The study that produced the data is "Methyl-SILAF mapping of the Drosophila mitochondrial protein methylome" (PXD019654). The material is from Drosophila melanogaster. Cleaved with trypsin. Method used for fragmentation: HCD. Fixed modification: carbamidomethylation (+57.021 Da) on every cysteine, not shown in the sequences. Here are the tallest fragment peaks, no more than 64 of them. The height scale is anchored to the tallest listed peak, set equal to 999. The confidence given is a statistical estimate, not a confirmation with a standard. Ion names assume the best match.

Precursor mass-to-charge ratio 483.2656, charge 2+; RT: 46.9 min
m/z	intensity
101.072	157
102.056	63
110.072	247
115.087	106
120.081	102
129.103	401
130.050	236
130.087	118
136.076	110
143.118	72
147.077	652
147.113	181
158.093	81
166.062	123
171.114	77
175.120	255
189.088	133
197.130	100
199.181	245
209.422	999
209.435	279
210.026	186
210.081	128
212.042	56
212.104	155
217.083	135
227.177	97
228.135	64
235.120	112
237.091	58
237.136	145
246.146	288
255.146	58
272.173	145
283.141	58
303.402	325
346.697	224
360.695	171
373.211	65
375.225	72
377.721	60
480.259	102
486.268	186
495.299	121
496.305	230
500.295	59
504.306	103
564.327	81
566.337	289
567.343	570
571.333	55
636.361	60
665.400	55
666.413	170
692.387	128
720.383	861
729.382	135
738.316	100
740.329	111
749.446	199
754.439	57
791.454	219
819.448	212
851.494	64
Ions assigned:
m/z 101.07: Imm-Q
m/z 102.06: Imm-E
m/z 110.07: Imm-H
m/z 130.05: y(1)-NH3
m/z 147.08: y(1)
m/z 189.09: a(2)
m/z 217.08: b(2)
m/z 228.14: y(2)-H2O
m/z 246.15: y(2)
m/z 360.70: b(6)^2+
m/z 375.23: y(6)^2+
m/z 480.26: y(4)
m/z 486.27: b(4)
m/z 504.31: internal LRPH
m/z 636.36: y(5)
m/z 692.39: a(6)
m/z 720.38: b(6)
m/z 749.45: y(6)
m/z 791.45: a(7)
m/z 819.45: b(7)
Ranking: {"SELRPHVQ": "98%"}
Molecular formula: C41H68N14O13
Monoisotopic mass: 964.5090 Da
Precursor mass error: +7.9 ppm
Matched intensity: 37%
Cleavages seen: 5 of 7
Taxon: Drosophila melanogaster
Measured neutral mass: 964.517 Da
Peptide ends: one end was not made by the enzyme